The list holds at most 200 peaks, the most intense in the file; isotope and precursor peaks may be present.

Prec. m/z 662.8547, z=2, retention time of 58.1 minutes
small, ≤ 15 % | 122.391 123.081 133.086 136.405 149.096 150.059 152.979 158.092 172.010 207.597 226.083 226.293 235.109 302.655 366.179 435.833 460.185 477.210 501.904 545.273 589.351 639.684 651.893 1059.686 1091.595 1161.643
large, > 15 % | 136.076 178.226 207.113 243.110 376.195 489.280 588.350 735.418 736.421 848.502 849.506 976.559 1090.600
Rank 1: YANQIFVLSNR
Est. probability: 99%
Mods: none; Theoretical neutral mass: 1323.6935 Da; Cleavages seen: 8 of 10; Precursor neutral mass: 1323.695 Da; Residues whose order the peaks leave open: S9-R11
Assigned peaks: 376.20 = y3, 489.28 = y4, 588.35 = y5, 735.42 = y6, 848.50 = y7, 976.56 = y8, 1090.60 = y9, 1161.64 = y10, 235.11 = b2, 477.21 = b4, 158.09 = y1-17, 460.19 = b4-17, 207.11 = a2, 243.11 = internal NQ, 136.08 = immonium Y, 589.35 = y5 isotope, 736.42 = y6 isotope, 849.51 = y7 isotope, 1091.60 = y9 isotope

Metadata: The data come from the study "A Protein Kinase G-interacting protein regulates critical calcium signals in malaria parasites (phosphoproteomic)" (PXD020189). The material is from Plasmodium berghei ANKA. Recorded for this sample: strain: ANKA. The sample was digested using trypsin. Instrument used: Orbitrap Fusion Lumos.